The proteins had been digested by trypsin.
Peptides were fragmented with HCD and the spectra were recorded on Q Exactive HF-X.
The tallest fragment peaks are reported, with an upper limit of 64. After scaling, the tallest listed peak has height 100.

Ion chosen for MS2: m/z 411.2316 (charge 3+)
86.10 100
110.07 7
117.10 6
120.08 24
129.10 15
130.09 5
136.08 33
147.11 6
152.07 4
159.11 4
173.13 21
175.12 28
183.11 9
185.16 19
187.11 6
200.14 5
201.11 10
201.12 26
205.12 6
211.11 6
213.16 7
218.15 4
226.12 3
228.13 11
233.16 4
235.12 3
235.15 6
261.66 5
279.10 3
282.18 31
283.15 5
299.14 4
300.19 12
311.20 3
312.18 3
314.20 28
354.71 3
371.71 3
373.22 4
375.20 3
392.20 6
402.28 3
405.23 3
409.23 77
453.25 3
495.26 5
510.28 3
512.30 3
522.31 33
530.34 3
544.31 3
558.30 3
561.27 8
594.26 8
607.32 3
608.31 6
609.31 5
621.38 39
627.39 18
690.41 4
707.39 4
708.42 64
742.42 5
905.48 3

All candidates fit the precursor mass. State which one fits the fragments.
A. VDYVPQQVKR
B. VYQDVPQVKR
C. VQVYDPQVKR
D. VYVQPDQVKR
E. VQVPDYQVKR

It's C: VQVYDPQVKR. Matched ions (b and y): 3 for A, 5 for B, 10 for C, 5 for D and 6 for E.

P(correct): 0.99
Interpreted peaks: 175.12 = y1, 402.28 = y3, 530.34 = y4, 627.39 = y5, 314.20 = y5^2+, 742.42 = y6, 371.71 = y6^2+, 905.48 = y7, 453.25 = y7^2+, 228.13 = b2, 558.30 = y9-NH3^2+, 211.11 = b2-NH3, 200.14 = a2, 405.23 = parent-H2O^3+, 136.08 = imm. Y
Further peaks fit a co-eluting peptide: ISVLPHR, 2+, precursor 411.25. Ions: 201.12 = b2, 300.19 = b3, 312.18 = y2, 409.23 = y3, 522.31 = y4, 621.38 = y5, 708.42 = y6